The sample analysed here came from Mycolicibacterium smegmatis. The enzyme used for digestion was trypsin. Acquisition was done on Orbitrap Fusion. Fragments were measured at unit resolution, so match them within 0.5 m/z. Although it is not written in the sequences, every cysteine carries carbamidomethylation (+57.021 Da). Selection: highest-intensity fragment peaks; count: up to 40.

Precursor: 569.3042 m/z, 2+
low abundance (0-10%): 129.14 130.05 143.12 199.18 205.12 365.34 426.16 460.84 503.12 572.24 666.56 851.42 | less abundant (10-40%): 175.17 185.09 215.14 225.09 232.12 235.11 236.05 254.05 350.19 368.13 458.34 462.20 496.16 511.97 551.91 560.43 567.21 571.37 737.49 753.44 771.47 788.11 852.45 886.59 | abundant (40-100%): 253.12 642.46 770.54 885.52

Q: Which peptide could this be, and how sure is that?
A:
- DHDQAIAVLR (99%)

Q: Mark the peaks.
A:
y1	175.17
y4	458.34
y5	571.37
y6	642.46
y7	770.54
y8	885.52
y9++	511.97
b2	253.12
b3	368.13
b4	496.16
b5	567.21
y7-NH3	753.44
b2-H2O	235.11
b3-H2O	350.19
a2	225.09
prec-H2O++	560.43
y5 13C	572.24
y7 13C	771.47
y8 13C	886.59